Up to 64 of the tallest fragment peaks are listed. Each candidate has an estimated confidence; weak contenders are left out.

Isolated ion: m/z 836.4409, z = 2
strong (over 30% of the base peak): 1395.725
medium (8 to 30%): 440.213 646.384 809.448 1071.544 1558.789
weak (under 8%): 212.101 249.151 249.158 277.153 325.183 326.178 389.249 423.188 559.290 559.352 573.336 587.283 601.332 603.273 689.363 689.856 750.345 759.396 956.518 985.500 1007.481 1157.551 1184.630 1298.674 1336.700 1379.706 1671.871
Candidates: {"LYPNIDFYSGITLR": 0.99}
Modifications: none
Monoisotopic mass: 1670.8668 Da
Precursor mass error: +0.3 ppm
Bonds covered: 10 of 13
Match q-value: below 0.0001
Protein match: Citrate synthase (CCNA_01983, A0A0H3C985)
Position in protein: 356-369
Observed mass: 1670.867 Da
Order not fixed by the main ion series: G10-I11, T12-R14
Explained peaks: 212.101 is PN internal; 249.158 is a2+; 277.153 is b2+; 389.249 is y3+; 440.213 is PNID internal; 559.352 is y5+; 573.336 is a5+; 587.283 is PNIDF internal; 601.332 is b5+; 646.384 is y6+; 689.363 is y12-H2O++; 689.856 is y12-NH3++; 750.345 is PNIDFY internal; 809.448 is y7+; 956.518 is y8+; 1071.544 is y9+; 1184.630 is y10+; 1298.674 is y11+; 1395.725 is y12+; 1558.789 is y13+; 1671.871 is precursor+

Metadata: Sample species: Caulobacter vibrioides NA1000. The sample: strain: NA1000; material: whole cells. Proteins were subjected to digestion with trypsin. The instrument in this experiment was timsTOF Pro.